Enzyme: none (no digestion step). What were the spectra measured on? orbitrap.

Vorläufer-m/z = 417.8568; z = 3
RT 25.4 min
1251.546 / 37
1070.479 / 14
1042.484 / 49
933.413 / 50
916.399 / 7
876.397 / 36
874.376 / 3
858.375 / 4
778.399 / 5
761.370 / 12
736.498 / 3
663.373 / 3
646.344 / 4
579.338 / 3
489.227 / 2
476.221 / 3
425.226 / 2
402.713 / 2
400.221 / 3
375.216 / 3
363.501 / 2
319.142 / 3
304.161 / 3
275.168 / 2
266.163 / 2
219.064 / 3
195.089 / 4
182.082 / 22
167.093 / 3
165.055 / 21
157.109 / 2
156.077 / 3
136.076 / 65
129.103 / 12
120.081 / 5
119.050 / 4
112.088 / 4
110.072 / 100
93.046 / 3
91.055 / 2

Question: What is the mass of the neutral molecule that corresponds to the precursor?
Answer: Using (m/z − 1.00728) × 3, the mass is 1250.549 Da.

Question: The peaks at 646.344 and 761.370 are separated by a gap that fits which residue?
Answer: Spacing 115.026 -> aspartate (D), residue mass 115.027.

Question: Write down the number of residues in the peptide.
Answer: Residue count: 10.

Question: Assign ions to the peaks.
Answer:
- 110.072: H immonium
- 112.088: R-NH3 immonium
- 120.081: F immonium
- 136.076: Y immonium
- 167.093: internal GH-CO
- 182.082: y1
- 195.089: internal GH
- 266.163: b4++
- 319.142: y2
- 375.216: b3
- 646.344: b5
- 761.370: b6
- 876.397: b7
- 916.399: b8-NH3
- 933.413: b8
- 1042.484: a9
- 1070.479: b9
- 1251.546: parent

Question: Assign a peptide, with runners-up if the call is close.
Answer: RAFRDDDGHY
ID confidence: firm
Not ruled out: none